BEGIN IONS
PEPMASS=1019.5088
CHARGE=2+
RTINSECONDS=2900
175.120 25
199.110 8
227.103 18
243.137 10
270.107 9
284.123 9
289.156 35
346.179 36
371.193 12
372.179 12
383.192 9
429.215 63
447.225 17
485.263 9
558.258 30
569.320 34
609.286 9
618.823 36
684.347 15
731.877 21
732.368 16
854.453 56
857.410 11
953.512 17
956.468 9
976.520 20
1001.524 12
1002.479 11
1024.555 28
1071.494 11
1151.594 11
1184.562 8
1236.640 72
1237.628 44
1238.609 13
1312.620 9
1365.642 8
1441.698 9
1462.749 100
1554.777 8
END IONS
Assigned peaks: [(175.12, "y1"), (569.32, "y5"), (684.35, "y6"), (854.45, "y8"), (953.51, "y9"), (1024.56, "y10"), (1236.64, "y12"), (618.82, "y12^2"), (1462.75, "y14"), (731.88, "y14^2"), (289.16, "b2"), (346.18, "b3"), (447.23, "b4"), (1184.56, "b11"), (429.22, "b4-H2O"), (558.26, "b5-H2O"), (199.11, "int. EP-CO"), (227.10, "int. EP"), (383.19, "int. PDAV")]
Best candidate: [Formyl]-FLGTEPEPDAVGLDSGHIR - highly likely, 90%
Molecular formula: C89H136N24O31; Mass error: +11.1 ppm; Intensity explained: 71%; Bonds covered: 11 of 18; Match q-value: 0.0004; Protein: Thiosulfate sulfurtransferase (TST, Q16762); Protein positions: 188-206; Protein's organism: Homo sapiens

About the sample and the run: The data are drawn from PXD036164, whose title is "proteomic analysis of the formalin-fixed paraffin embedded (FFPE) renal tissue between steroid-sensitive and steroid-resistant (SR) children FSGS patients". The origin of the sample is Homo sapiens. The sample: material: kidney biopsy, formalin-fixed paraffin-embedded; clinical group: focal segmental glomerulosclerosis (children). Proteins were cut into peptides with trypsin. Which instrument and fragmentation? Q Exactive HF and HCD.